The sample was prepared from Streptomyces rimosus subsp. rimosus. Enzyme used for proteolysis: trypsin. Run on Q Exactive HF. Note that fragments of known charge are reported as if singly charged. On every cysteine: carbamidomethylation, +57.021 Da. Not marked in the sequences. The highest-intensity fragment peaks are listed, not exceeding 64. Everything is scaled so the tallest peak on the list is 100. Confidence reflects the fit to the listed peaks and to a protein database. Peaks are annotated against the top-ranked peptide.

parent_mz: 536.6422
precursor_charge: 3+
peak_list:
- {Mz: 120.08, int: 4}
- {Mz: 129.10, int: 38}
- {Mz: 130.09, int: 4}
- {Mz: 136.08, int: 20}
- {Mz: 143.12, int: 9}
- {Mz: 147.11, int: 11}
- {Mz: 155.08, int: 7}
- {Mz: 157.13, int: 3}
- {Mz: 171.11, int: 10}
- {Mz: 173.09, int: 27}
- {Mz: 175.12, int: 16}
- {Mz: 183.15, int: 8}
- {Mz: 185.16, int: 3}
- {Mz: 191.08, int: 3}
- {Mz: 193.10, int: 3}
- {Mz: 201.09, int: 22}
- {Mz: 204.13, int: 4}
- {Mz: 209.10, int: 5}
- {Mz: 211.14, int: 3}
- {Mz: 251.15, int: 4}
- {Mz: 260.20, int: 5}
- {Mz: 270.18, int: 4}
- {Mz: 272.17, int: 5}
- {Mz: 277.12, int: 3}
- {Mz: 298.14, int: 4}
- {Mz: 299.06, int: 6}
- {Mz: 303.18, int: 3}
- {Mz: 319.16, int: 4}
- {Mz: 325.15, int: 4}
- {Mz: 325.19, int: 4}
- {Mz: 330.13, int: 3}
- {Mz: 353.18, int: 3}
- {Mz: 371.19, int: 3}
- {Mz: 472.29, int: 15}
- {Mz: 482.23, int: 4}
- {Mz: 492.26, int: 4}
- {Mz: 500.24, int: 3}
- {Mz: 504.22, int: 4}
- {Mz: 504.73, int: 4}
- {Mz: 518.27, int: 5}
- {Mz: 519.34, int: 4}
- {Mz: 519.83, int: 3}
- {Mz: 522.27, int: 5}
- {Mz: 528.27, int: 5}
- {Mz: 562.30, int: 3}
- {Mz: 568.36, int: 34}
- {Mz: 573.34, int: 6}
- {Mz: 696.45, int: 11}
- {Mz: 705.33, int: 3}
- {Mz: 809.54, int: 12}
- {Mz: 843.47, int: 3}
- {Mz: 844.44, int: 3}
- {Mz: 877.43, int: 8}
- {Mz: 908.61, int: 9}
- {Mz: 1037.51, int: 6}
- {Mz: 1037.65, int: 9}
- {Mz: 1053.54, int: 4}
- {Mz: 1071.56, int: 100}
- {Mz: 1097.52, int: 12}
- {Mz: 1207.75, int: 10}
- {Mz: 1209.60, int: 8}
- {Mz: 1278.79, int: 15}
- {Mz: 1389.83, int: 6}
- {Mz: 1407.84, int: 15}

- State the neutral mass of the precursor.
  That works out to 1606.905 Da: (m/z − 1.00728) × 3.

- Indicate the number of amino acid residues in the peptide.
  15 amino acid residues.

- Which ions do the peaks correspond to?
  y1	175.12
y2	272.17
y5	568.36
y6	696.45
y7	809.54
y8	908.61
y9	1037.65
y11	1207.75
y12	1278.79
y13	1407.84
b2	201.09
b3	330.13
y13-H2O	1389.83
a2	173.09
internal EAGI	371.19

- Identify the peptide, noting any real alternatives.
  AEEAGIEVLKPAKPR - almost certain